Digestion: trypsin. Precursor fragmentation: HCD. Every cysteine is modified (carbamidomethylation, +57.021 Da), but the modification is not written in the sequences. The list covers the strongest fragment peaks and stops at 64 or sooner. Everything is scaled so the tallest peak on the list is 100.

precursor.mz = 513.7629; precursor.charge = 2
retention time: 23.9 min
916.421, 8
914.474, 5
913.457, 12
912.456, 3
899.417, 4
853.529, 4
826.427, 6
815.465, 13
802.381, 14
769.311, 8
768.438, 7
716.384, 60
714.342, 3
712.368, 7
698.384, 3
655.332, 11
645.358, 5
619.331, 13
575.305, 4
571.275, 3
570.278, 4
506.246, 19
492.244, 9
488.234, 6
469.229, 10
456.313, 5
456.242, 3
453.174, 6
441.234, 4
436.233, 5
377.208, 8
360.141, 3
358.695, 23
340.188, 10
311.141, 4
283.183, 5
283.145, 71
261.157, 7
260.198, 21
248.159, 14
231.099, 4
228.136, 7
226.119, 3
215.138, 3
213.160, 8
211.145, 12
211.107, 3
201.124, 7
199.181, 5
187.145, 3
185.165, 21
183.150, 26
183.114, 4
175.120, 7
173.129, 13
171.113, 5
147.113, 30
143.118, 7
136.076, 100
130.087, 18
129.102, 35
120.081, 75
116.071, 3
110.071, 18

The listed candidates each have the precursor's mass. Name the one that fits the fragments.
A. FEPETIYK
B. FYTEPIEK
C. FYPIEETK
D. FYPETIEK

Chosen: C (FYPIEETK). The matched b and y ions number 1 for A, 4 for B, 8 for C and 5 for D.

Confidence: very strong, 99%
Fragment annotation:
  147.113 y1
  248.159 y2
  377.208 y3
  506.246 y4
  619.331 y5
  716.384 y6
  358.695 y6²⁺
  311.141 b2
  129.102 y1-H2O
  130.087 y1-NH3
  488.234 y4-H2O
  283.145 a2
  183.150 int(PI-CO)
  211.145 int(PI)
  231.099 int(ET)
  340.188 int(PIE)
  360.141 int(EET)
  469.229 int(PIEE)
  570.278 int(PIEET)
  120.081 imm. F
  136.076 imm. Y